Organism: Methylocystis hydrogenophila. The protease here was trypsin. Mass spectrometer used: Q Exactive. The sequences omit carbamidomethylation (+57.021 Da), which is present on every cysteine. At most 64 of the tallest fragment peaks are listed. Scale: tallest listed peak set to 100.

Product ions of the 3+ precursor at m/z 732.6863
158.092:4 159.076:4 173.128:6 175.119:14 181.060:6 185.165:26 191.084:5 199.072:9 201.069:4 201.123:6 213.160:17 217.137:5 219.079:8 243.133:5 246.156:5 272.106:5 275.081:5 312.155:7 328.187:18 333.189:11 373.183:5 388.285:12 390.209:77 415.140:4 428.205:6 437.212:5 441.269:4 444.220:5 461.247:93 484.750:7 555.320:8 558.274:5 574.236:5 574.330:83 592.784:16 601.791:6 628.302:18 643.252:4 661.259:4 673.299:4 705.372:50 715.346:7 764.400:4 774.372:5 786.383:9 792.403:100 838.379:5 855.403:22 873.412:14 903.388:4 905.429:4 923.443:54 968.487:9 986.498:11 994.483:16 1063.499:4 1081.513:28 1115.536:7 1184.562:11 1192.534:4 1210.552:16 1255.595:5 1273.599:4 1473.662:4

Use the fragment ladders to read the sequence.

The neutral mass of the precursor (m/z 732.6863, 3+) is 2195.037 Da.

The y ladder begins at 19.018 (water plus a proton) and is read from the C-terminus:
y1 175.119: +156.101 = R
y2 246.156: +71.037 = A
y3 333.189: +87.033 = S
y4 390.209: +57.020 = G
y5 461.247: +71.038 = A
y6 574.330: +113.083 = L/I
y7 705.372: +131.042 = M
y8 792.403: +87.031 = S
y9 923.443: +131.040 = M
y10 994.483: +71.040 = A
y11 1081.513: +87.030 = S
y12 1210.552: +129.039 = E
Mass difference, last y ion to MH+: 985.49 = an open gap

b series, read from the N-terminus, beginning at a proton (1.007):
b2 213.160: +212.153 = a gap, perhaps L/I + V
b3 328.187: +115.027 = D
b4 441.269: +113.082 = L/I
b6 715.346: +274.077 = a gap, perhaps C(+57.02) + N
b7 786.383: +71.037 = A
b8 873.412: +87.029 = S
b9 986.498: +113.086 = L/I
b10 1115.536: +129.038 = E
b12 1273.599: +158.063 = a gap, perhaps A + S, or G + T

Result: (212.153 Da)DL(274.077 Da)ASLESAMSMLAGSAR, incomplete where a mass is shown. Each L may be isoleucine.

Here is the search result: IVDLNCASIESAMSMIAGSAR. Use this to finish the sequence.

212.153 Da is IV, whose residues add up to 212.152.
274.077 Da is NC[+57.0215], whose residues add up to 274.074.
Whole peptide: calculated 2195.038 Da, measured 2195.037.

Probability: 99%
Peak identities:
- y8, 792.403
- y5, 461.247
- y6, 574.330
- y4, 390.209
- y9, 923.443
- y7, 705.372
- y11, 1081.513
- a2, 185.165
- b8-H2O, 855.403
- b3, 328.187
- b2, 213.160
- y10, 994.483
- y12, 1210.552
- b8, 873.412
- y1, 175.119
- y3, 333.189
- b9, 986.498
- b11-H2O, 1184.562
- b9-H2O, 968.487
- b7, 786.383
- int MS, 219.079
- b6, 715.346
- b10, 1115.536
- int SI, 201.123
- int SI-CO, 173.128
- int MS-CO, 191.084
- b12-H2O, 1255.595
- y2, 246.156
- y4-NH3, 373.183
- y5-NH3, 444.220
- int NC, 275.081
- int IE, 243.133
- int MS-H2O, 201.069
- b14-H2O, 1473.662
- y1-NH3, 158.092
- y12-H2O, 1192.534
- b4, 441.269
- y11-H2O, 1063.499
- int AS, 159.076
- y9-H2O, 905.429
- b12, 1273.599